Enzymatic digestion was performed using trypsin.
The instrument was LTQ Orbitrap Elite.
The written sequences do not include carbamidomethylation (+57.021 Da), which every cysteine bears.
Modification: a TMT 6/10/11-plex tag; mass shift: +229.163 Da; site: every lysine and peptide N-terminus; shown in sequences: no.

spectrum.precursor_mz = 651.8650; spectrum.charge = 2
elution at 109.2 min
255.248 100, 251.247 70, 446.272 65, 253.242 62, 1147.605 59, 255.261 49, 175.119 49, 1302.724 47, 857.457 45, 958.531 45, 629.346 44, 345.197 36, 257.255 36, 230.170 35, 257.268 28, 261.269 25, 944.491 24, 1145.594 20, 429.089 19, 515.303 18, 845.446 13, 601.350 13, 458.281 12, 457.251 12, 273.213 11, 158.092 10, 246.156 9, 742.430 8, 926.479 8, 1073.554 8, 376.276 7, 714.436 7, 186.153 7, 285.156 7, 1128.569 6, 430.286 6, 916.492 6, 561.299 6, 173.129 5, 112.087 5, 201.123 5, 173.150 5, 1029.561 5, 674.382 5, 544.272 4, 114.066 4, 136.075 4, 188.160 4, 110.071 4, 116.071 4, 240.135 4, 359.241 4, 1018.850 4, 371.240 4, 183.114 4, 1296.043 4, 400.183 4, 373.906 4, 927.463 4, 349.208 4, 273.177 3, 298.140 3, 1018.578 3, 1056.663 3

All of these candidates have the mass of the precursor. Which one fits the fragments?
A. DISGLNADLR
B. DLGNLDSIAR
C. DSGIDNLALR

Choose B, DLGNLDSIAR.

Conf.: 0.99
Matched peaks: 175.119: y1, 246.156: y2, 359.241: y3, 446.272: y4, 561.299: y5, 674.382: y6, 845.446: y8, 958.531: y9, 345.197: b1, 458.281: b2, 515.303: b3, 629.346: b4, 742.430: b5, 857.457: b6, 944.491: b7, 158.092: y1-17, 544.272: y5-17, 926.479: b7-18, 927.463: b7-17, 430.286: a2, 601.350: a4, 714.436: a5, 916.492: a7, 1302.724: parent, 285.156: internal LGN, 400.183: internal GNLD, 112.087: imm R-17, 230.170: cleaved tag